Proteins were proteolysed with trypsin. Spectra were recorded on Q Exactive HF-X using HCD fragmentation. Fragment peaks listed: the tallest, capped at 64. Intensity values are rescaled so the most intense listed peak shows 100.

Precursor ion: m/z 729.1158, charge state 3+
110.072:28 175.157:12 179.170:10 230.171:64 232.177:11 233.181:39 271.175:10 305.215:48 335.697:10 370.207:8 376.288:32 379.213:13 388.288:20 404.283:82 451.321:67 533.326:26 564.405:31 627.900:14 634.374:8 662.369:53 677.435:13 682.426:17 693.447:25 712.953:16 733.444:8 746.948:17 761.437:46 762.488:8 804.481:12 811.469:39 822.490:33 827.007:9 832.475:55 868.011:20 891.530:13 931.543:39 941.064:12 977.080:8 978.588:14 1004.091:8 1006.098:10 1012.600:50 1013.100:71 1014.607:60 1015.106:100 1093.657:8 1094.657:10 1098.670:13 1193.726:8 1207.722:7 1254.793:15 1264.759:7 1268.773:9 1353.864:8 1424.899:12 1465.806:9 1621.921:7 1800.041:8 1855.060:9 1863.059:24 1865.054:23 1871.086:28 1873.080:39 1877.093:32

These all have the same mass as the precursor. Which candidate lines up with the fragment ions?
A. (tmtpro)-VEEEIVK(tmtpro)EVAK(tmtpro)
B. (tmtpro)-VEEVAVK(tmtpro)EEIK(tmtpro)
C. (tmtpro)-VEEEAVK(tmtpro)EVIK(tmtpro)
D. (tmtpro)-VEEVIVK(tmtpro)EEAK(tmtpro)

Choice B ((tmtpro)-VEEVAVK(tmtpro)EEIK(tmtpro)). Matched fragment ions of the b and y series: 8 for A, 24 for B, 11 for C and 11 for D.

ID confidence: 0.99
Assigned peaks:
305.215,tag ion
376.288,a(1)
404.283,b(1)
451.321,y(1)
533.326,b(2)
564.405,y(2)
627.900,y(5)++
634.374,a(3)
662.369,b(3)
677.435,y(6)++
682.426,b(7)++
693.447,y(3)
712.953,y(7)++
733.444,a(4)
746.948,b(8)++
761.437,b(4)
762.488,y(8)++
804.481,y(4)-H2O
811.469,b(9)++
822.490,y(4)
827.007,y(9)++
832.475,b(5)
868.011,b(10)++
891.530,y(10)++
931.543,b(6)
1254.793,y(5)
1353.864,y(6)
1424.899,y(7)
1621.921,b(9)